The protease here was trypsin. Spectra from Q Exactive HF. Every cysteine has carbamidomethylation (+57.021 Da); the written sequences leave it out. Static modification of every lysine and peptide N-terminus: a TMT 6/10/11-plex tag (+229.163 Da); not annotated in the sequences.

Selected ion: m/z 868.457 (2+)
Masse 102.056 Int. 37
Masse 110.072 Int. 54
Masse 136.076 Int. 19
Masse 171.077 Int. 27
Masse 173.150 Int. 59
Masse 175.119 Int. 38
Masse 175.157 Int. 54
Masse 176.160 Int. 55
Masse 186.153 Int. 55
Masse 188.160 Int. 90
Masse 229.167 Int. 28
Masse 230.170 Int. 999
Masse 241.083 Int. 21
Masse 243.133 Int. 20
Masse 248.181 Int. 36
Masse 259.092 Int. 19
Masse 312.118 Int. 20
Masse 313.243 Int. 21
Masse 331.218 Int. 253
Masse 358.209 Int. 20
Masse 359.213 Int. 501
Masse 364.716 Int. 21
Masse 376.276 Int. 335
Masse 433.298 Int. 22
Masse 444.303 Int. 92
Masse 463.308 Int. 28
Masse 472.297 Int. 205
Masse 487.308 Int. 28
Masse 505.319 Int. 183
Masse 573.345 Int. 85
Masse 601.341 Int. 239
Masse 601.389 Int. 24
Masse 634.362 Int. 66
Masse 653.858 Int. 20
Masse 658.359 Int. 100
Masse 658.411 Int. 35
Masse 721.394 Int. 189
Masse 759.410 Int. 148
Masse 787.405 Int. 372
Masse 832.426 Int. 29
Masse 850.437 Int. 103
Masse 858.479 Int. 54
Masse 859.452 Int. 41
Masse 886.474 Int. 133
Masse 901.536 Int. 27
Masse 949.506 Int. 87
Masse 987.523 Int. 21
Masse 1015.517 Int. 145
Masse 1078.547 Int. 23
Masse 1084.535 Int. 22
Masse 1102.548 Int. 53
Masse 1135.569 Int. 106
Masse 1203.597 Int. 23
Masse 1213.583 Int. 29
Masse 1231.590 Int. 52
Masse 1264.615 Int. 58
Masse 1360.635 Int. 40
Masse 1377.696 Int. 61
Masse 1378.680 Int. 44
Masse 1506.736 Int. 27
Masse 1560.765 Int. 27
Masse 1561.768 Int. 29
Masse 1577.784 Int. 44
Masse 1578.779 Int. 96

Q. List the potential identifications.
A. ELEGEVESEQ[Deamidated]K (prob. 0.99)

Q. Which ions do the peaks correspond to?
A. Imm-E 102.06 | tag ion 230.17 | int(EQ[Deamidated]-H2O) 241.08 | int(LE) 243.13 | int(EQ[Deamidated]) 259.09 | a1 331.22 | b1 359.21 | y1 376.28 | a2 444.30 | b2 472.30 | y2-H2O 487.31 | y2 505.32 | a3 573.35 | b3 601.34 | y3 634.36 | b4 658.36 | y4 721.39 | a5 759.41 | b5 787.41 | y5-H2O 832.43 | y5 850.44 | a6 858.48 | prec-H2O^2 859.45 | b6 886.47 | y6 949.51 | a7 987.52 | b7 1015.52 | y7 1078.55 | b8-H2O 1084.54 | b8 1102.55 | y8 1135.57 | a9 1203.60 | b9-H2O 1213.58 | b9 1231.59 | y9 1264.62 | b10 1360.64 | y10 1377.70

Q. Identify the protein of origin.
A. Myosin-2 (Myh2, G3UW82), residues 1828 to 1838.

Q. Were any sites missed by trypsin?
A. None were missed.